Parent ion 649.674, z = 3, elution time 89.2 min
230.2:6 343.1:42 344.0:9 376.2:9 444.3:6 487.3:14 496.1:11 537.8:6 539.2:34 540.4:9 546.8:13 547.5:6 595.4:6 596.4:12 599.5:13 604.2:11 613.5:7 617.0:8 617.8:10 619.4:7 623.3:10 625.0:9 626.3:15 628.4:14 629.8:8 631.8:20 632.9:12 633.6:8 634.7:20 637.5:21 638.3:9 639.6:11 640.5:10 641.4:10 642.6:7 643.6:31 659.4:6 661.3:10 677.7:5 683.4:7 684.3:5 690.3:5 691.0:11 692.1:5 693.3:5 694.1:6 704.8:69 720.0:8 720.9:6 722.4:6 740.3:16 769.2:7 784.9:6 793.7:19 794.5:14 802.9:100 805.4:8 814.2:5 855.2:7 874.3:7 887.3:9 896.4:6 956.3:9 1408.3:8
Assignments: [(343.1, "y3"), (496.1, "b7^2"), (537.8, "b8-H2O^2"), (539.2, "y5"), (540.4, "y5 iso1"), (546.8, "b8^2"), (595.4, "b9-H2O^2"), (604.2, "b9^2"), (619.4, "y13-H2O^2"), (626.3, "y6"), (628.4, "y13^2"), (643.6, "parent-H2O^3"), (661.3, "b11^2"), (677.7, "y14^2"), (683.4, "y7"), (704.8, "b12^2"), (722.4, "y8-H2O"), (740.3, "y8"), (802.9, "b14^2"), (805.4, "b5"), (855.2, "y9"), (874.3, "b6-H2O"), (887.3, "b16^2"), (956.3, "y10")]
Possible peptides:
- (+229.16)-SM(+15.99)EVLSVTDGGSPVPAR (0.99)
Chemical formula: C79[13C]4H140N21[15N]O29S
Calculated mass: 1945.9982 Da
Bond coverage: 11 of 16
Observed mass: 1946.000 Da

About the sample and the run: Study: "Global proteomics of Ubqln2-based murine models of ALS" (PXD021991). Organisms in this study: Homo sapiens and Mus musculus. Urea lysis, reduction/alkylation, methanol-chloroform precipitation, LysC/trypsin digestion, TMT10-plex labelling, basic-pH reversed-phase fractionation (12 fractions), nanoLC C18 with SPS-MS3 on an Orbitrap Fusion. Sample details: material: hippocampus; tmt channels: Ubqln2 knockout and wild type littermates mixed; method: TMT10-plex SPS-MS3, Orbitrap Fusion; fraction: 10. Enzymatic digestion was performed using trypsin. Note that fragmentation was by CID. MS2 resolution: low (0.5 m/z tolerance).